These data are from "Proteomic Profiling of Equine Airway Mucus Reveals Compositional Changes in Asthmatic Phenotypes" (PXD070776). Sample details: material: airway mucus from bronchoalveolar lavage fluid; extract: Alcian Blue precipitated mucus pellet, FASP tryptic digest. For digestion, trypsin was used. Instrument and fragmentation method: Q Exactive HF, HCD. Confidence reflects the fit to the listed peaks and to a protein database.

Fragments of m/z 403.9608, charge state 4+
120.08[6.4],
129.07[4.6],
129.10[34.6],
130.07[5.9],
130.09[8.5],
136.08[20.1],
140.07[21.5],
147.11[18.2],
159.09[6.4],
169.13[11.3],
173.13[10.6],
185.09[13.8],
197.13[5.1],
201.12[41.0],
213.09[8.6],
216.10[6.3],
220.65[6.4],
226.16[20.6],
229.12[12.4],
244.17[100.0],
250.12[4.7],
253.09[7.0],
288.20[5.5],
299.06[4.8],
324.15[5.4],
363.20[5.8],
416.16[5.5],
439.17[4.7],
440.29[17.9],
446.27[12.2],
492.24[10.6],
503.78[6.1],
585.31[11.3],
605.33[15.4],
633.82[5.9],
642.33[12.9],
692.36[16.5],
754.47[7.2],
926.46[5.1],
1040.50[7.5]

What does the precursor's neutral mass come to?
It is 1611.814 Da, since (m/z − 1.00728) × 4 gives that value.

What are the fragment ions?
147.11 y1 +K, 244.17 y2 +P, 440.29 y4 +PV, 220.65 y4++, 754.47 y6 +WK, 446.27 y7++ +H, 503.78 y8++ +D, 585.31 y9++ +Y, 642.33 y10++ +N, 229.12 b2 +VE, 129.10 y1-H2O, 130.09 y1-NH3, 226.16 y2-H2O, 633.82 y10-NH3++, 201.12 a2, 169.13 internal-PV-CO, 197.13 internal-PV, 216.10 internal-TN, 253.09 internal-DH, 324.15 internal-HW, 416.16 internal-YDH, 439.17 internal-DHW, 136.08 imm(Y), 159.09 imm(W)

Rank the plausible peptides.
VETNYDHWKPVPK (prob. 99%)

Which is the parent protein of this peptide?
N-acylethanolamine-hydrolyzing acid amidase (NAAA, F7ABU3), residues 298 to 310.

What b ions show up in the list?
b2.

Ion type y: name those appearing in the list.
y1, y2, y4, y6, y7, y8, y9 and y10.

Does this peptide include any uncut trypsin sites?
Missed cleavages: none.